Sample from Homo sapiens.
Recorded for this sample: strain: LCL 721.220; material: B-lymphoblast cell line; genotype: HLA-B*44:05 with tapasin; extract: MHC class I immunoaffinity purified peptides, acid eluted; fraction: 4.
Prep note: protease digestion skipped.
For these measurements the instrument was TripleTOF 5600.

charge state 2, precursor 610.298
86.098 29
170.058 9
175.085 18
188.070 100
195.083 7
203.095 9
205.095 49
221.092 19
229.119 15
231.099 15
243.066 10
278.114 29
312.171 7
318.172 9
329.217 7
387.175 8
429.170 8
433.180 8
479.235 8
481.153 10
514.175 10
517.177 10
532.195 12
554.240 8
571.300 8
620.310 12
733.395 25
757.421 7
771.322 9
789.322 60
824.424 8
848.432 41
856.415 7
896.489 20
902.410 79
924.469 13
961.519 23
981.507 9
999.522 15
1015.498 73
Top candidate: KESEDAELLW
Confidence in the match: 90%
Alternatives: nothing close
Modifications: none
Share of listed intensity explained: 36%
Bond coverage: 3 of 9
Species: Homo sapiens
Measured neutral mass: 1218.581 Da
Peak assignments: y1 205.10, b7 789.32, b8 902.41, b9 1015.50, b7-H2O 771.32, Imm-L/I 86.10